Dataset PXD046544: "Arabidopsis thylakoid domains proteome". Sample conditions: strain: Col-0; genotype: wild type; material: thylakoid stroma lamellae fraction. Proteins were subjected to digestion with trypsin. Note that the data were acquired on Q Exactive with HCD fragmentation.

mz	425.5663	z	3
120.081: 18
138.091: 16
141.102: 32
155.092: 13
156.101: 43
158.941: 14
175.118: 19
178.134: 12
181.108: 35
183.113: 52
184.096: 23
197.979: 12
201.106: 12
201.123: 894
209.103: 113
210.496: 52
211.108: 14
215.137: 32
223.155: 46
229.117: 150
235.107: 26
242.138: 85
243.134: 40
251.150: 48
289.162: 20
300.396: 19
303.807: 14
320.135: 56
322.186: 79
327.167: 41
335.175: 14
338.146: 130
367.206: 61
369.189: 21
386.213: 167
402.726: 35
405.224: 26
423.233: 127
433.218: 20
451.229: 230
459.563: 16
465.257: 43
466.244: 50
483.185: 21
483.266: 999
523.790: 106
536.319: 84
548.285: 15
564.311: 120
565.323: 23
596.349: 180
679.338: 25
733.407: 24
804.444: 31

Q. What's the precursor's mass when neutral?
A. With 1.00728 as the proton mass, (m/z − 1.00728) × 3 = 1273.677 Da.

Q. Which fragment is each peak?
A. 175.118 [y(1)]; 289.162 [y(3)]; 386.213 [y(4)]; 483.266 [y(5)]; 242.138 [y(5)^2]; 596.349 [y(6)]; 733.407 [y(7)]; 367.206 [y(7)^2]; 804.444 [y(8)]; 402.726 [y(8)^2]; 523.790 [y(10)^2]; 229.117 [b(2)]; 679.338 [b(6)]; 369.189 [y(4)-17]; 466.244 [y(5)-17]; 211.108 [b(2)-18]; 201.123 [a(2)]; 181.108 [internal-AH-28]; 209.103 [internal-AH]; 215.137 [internal-LE-28]; 223.155 [internal-HI-28]; 243.134 [internal-LE]; 251.150 [internal-HI]; 320.135 [internal-EAH-18]; 322.186 [internal-AHI]; 338.146 [internal-EAH]; 451.229 [internal-LEAH]

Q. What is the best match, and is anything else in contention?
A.
* DLLEAHIPPGGR: confident

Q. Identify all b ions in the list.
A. b2 and b6.